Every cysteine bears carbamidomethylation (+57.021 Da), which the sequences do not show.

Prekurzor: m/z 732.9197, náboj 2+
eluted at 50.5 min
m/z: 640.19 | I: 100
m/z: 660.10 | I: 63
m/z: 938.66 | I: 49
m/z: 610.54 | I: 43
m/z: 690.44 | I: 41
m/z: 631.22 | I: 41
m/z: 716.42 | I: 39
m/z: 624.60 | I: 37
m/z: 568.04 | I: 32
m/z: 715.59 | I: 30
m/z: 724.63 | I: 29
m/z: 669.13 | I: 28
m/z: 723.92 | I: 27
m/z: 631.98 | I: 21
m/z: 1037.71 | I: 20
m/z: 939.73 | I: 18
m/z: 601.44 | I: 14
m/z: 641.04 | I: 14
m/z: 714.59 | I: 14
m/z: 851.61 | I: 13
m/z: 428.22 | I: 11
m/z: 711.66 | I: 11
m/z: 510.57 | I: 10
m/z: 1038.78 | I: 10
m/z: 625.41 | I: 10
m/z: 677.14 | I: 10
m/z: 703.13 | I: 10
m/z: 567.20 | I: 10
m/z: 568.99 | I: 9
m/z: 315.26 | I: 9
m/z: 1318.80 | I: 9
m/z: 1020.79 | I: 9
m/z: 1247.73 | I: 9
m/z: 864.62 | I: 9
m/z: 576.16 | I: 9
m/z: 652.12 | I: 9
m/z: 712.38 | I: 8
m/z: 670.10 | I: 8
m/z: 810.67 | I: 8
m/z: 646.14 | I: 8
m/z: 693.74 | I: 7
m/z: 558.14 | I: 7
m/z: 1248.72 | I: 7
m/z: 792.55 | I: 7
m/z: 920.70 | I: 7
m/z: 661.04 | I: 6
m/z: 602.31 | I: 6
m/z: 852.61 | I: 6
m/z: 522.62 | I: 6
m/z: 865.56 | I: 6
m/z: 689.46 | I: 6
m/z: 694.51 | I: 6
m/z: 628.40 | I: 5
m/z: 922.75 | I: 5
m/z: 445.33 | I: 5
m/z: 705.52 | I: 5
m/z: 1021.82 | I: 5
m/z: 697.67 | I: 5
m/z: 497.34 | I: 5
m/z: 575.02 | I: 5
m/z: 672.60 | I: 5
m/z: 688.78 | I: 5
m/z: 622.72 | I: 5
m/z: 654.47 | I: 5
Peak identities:
mz,ion
445.33,y4
601.44,y5 +R
714.59,y6 +L
851.61,y7 +H
938.66,y8 +S
1037.71,y9 +V
576.16,y10++ +L
640.19,y11++ +Q
315.26,b3 +ADQ
428.22,b4 +L
864.62,b8
568.04,b10++ +RN
1247.73,b11 +I
624.60,b11++
1318.80,b12 +A
660.10,b12++
920.70,y8-H2O
723.92,p-H2O++
602.31,y5 iso1
852.61,y7 iso1
865.56,b8 iso1
939.73,y8 iso1
1038.78,y9 iso1
1248.72,b11 iso1
Rank 1: ADQLVSHLRNIAK
P(correct): 99%
Not ruled out: none in contention
Monoisotopic mass: 1463.8209 Da; Precursor error: +2.7 ppm; Matched intensity: 49%; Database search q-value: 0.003; Taxon: Bacillus subtilis; Precursor neutral mass: 1463.825 Da

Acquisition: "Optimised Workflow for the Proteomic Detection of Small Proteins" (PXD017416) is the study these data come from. Species sampled: Bacillus subtilis subsp. subtilis str. 168. Conditions of this sample: strain: 168 trp+; material: cells; extract: Lys-C digest; method: LTQ Orbitrap Elite, CID. The spectra were recorded with CID fragmentation. Fragment m/z values are accurate only to about 0.5.